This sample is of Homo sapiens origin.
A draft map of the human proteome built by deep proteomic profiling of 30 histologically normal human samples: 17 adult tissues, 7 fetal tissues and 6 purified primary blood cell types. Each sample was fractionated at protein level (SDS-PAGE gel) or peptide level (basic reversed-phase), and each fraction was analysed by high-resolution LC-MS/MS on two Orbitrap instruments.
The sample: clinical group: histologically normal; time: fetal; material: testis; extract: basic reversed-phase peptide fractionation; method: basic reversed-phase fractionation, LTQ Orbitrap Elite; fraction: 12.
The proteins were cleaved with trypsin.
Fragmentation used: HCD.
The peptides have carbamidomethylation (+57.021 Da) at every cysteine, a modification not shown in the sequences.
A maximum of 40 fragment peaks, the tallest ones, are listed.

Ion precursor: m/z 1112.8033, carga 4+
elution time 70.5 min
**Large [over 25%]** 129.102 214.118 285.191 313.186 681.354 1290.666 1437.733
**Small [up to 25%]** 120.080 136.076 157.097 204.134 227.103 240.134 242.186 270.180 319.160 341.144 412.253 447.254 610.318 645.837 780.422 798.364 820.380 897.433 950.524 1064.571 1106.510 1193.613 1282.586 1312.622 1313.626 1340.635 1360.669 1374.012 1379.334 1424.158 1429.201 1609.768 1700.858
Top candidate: (+43.01)-IGVVGGSDFEKVQEQLGNDVVEKYDYVFPENGLVAYKDGK (prob. 90%)
Mods: carbamylation on the N-terminus | Monoisotopic mass: 4447.1860 Da | Precursor error: -0.4 ppm | Matched intensity: 82% | Bond coverage: 15 of 39 | Protein's organism: Homo sapiens
Peaks accounted for: 120.080 (immonium F), 129.102 (a1), 136.076 (immonium Y), 157.097 (b1), 204.134 (y2), 214.118 (b2), 227.103 (internal PE), 270.180 (internal GLV), 285.191 (a3), 313.186 (b3), 319.160 (y3), 341.144 (internal PEN), 412.253 (b4), 447.254 (y4), 610.318 (y5), 645.837 (y12++), 681.354 (y6), 780.422 (y7), 950.524 (y9), 1064.571 (y10), 1193.613 (y11), 1290.666 (y12), 1379.334 (y37+++), 1437.733 (y13)